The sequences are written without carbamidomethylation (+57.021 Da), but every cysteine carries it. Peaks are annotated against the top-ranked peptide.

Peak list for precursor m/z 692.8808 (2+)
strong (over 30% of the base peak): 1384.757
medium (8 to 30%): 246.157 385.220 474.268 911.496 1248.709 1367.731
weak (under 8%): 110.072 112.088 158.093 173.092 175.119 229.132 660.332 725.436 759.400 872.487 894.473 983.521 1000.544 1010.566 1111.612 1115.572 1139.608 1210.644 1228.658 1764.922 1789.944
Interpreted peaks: 175.12 (y1), 246.16 (y2), 474.27 (y4), 660.33 (y6), 759.40 (y7), 872.49 (y8), 1000.54 (y9), 1115.57 (y10), 1228.66 (y11), 385.22 (b3), 725.44 (b6), 911.50 (b8), 1010.57 (b9), 1139.61 (b10), 1210.64 (b11), 158.09 (y1-NH3), 229.13 (y2-NH3), 983.52 (y9-NH3), 894.47 (b8-NH3), 1111.61 (a10), 1384.76 (p), 112.09 (imm(R-NH3))
Matches:
1) RLDQLVADVEAR, probability 99%
Modified residues: none
Chemical formula: C58H101N19O20
Calculated monoisotopic mass: 1383.7470 Da
Precursor mass error: +0.0 ppm
Explained intensity: 86%
Neutral mass: 1383.747 Da
Residues the ladder does not order: A7-D8

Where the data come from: Sample: Streptomyces rimosus subsp. rimosus. The sample: material: cells. Protease: trypsin. What were the spectra measured on? Q Exactive HF. Where isotope peaks gave a fragment's charge, it was converted to its singly charged m/z.